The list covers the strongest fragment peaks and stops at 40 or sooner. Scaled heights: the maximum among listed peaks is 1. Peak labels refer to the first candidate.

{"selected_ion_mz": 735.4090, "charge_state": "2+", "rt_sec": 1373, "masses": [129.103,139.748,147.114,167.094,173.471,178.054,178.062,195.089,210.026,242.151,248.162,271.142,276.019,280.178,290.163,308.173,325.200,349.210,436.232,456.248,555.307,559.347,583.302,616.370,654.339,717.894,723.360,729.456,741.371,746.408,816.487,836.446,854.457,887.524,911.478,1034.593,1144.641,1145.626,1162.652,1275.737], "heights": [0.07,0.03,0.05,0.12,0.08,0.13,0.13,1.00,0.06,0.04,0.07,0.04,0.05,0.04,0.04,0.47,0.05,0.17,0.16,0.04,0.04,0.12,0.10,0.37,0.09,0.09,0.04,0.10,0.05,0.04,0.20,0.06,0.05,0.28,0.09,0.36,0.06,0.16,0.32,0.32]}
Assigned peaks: y1 = 147.114, y2 = 248.162, y3 = 349.210, y5 = 559.347, y6 = 616.370, y7 = 729.456, y8 = 816.487, y9 = 887.524, y10 = 1034.593, y11 = 1162.652, y12 = 1275.737, b2 = 195.089, b3 = 308.173, b4 = 436.232, b5 = 583.302, b6 = 654.339, b7 = 741.371, b8 = 854.457, b9 = 911.478, y1-H2O = 129.103, y11-H2O = 1144.641, y11-NH3 = 1145.626, b3-H2O = 290.163, b7-H2O = 723.360, b8-H2O = 836.446, a2 = 167.094, a3 = 280.178, a5 = 555.307, int. IQ = 242.151
Candidate sequences:
1. GHIQFASIGPITTK - almost certain
PTMs: none
Formula: C67H108N18O19
Error: -0.2 ppm
Matched intensity: 87%
Backbone bonds with an ion: 11 of 13
Order taken from the database: G1-H2, P10-I11

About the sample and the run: Biological source: Candidatus Kuenenia stuttgartensis. Sample details: run type: fraction series; strain: CSTR1; material: cell extract; extract: size exclusion fraction F18 (0.5 mL); fraction: F18. The digesting enzyme was trypsin. Instrument and fragmentation method: Orbitrap Fusion, HCD.